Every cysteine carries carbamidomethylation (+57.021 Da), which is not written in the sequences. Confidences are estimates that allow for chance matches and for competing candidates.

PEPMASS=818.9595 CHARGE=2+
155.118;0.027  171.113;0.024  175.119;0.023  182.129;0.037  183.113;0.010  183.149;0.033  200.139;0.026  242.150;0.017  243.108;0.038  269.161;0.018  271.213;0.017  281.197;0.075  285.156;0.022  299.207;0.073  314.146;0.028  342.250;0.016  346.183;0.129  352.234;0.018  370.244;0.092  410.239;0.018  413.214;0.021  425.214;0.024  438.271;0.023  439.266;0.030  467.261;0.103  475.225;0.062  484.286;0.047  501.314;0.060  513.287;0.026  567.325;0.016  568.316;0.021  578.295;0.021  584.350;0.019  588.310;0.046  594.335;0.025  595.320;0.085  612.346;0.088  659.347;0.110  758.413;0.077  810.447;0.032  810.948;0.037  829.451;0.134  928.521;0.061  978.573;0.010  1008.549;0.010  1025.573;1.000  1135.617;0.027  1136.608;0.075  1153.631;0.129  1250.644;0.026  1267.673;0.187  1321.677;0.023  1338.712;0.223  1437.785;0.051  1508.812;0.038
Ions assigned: 171.113 (internal AV); 175.119 (y1); 182.129 (b2-H2O); 183.113 (b2-NH3); 200.139 (b2); 242.150 (internal AVA); 243.108 (internal NQ); 271.213 (a3); 281.197 (b3-H2O); 285.156 (internal VAN); 299.207 (b3); 314.146 (internal ANQ); 342.250 (a4); 346.183 (y4); 352.234 (b4-H2O); 370.244 (b4); 413.214 (internal VANQ); 438.271 (internal PVAVA); 467.261 (b5-NH3); 475.225 (y5); 484.286 (b5); 513.287 (y11²⁺); 568.316 (y12-H2O²⁺); 584.350 (a6); 588.310 (y6); 594.335 (b6-H2O); 595.320 (b6-NH3); 612.346 (b6); 659.347 (y7); 758.413 (y8); 810.447 (precursor-NH3²⁺); 810.948 (precursor-NH3²⁺ isotope); 829.451 (y9); 928.521 (y10); 978.573 (b10); 1008.549 (y11-NH3); 1025.573 (y11); 1135.617 (y12-H2O); 1136.608 (y12-NH3); 1153.631 (y12); 1250.644 (y13-NH3); 1267.673 (y13); 1321.677 (y14-NH3); 1338.712 (y14); 1437.785 (y15); 1508.812 (y16)
Putative IDs: {"KAVANQPVAVAIEGGGR": "very high"}
Modified residues: none
Precursor mass error: -0.7 ppm
Share of listed intensity explained: 93%
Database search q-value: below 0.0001
Source protein: Cysteine proteinase RD21a (KK1_030013, A0A151S0H6)
Location: 256-272
Taxon: Cajanus cajan
Residues whose order the peaks leave open: none

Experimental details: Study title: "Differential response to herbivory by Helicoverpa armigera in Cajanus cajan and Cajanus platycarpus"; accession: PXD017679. In terms of species, the sample is from Cajanus cajan. Sample details: material: leaf. Protein cleavage by trypsin. Instrument used: Q Exactive HF.